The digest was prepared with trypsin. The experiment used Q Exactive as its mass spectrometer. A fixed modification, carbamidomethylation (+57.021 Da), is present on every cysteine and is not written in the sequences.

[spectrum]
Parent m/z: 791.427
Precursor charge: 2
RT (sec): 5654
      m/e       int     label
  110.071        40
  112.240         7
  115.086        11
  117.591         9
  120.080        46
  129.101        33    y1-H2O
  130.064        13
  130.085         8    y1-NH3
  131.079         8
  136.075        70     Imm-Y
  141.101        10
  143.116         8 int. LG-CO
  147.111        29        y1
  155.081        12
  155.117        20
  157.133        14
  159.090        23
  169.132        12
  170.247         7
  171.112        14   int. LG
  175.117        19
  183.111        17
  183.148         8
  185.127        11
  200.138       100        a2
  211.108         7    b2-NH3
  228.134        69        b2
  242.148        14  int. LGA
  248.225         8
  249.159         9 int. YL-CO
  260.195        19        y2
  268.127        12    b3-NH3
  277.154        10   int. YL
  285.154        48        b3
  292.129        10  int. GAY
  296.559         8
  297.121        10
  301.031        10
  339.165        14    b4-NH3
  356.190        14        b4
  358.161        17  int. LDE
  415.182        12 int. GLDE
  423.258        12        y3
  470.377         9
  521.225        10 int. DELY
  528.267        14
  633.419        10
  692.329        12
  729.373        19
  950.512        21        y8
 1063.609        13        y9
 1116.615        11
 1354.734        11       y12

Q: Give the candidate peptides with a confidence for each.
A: {"NLGAYLGLDELYIK": "99%"}